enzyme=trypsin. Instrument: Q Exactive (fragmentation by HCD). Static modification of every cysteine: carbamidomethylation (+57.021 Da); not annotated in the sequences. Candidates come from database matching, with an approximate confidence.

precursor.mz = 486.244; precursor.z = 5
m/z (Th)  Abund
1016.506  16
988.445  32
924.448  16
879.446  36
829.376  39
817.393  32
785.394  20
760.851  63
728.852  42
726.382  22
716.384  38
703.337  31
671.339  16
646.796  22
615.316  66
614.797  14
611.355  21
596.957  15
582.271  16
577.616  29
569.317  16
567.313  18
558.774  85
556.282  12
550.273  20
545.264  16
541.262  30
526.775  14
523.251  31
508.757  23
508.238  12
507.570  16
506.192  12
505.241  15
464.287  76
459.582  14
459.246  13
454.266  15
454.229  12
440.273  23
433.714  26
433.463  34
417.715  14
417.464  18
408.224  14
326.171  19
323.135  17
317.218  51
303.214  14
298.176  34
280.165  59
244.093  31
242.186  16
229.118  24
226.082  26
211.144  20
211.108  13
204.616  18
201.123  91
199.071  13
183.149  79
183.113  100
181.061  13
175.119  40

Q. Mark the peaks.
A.
  175.119 y1 +R
  303.214 y2 +K
  440.273 y3 +H
  569.317 y4 +E
  716.384 y5 +F
  879.446 y6 +Y
  1016.506 y7 +H
  508.757 y7++
  582.271 y8++ +M[Oxidation]
  646.796 y9++ +Q[Deamidated]
  703.337 y10++ +L
  760.851 y11++ +D
  507.570 y11+++
  817.393 y12++ +L
  545.264 y12+++
  577.616 y13+++ +P
  244.093 b2 +EN
  454.229 b4 +PI
  541.262 b5 +S
  550.273 y8-CH4SO++
  614.797 y9-CH4SO++
  671.339 y10-CH4SO++
  728.852 y11-CH4SO++
  785.394 y12-CH4SO++
  226.082 b2-H2O
  323.135 b3-H2O
  523.251 b5-H2O
  280.165 internal PIS-H2O
  298.176 internal PIS
  326.171 internal PLD
  454.266 internal PISVG

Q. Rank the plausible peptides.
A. ENPISVGPLDLQ[Deamidated]M[Oxidation]HYFEHKR
Probability: 99%